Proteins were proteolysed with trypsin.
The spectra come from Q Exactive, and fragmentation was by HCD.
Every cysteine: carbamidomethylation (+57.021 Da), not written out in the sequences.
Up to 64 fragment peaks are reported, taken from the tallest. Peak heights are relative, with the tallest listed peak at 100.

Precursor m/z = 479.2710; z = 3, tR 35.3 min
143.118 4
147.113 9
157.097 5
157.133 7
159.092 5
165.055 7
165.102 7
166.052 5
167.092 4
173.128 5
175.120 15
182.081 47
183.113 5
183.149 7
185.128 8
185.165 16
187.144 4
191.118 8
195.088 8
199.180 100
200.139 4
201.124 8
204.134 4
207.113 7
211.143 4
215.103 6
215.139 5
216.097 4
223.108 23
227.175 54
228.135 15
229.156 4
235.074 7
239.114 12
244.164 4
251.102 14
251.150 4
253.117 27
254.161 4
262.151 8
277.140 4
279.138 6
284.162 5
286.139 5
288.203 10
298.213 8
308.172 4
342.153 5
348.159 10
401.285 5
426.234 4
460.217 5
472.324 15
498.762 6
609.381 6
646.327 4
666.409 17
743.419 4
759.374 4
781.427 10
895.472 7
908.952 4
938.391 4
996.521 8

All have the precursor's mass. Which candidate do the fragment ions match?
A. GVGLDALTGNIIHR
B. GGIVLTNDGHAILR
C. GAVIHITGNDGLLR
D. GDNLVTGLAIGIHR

(B)

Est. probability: 99%
Ion assignments: 175.120 is y1; 200.139 is a3; 228.135 is b3; 288.203 is y2; 401.285 is y3; 472.324 is y4; 498.762 is y9^2; 609.381 is y5; 666.409 is y6; 781.427 is y7; 895.472 is y8; 996.521 is y9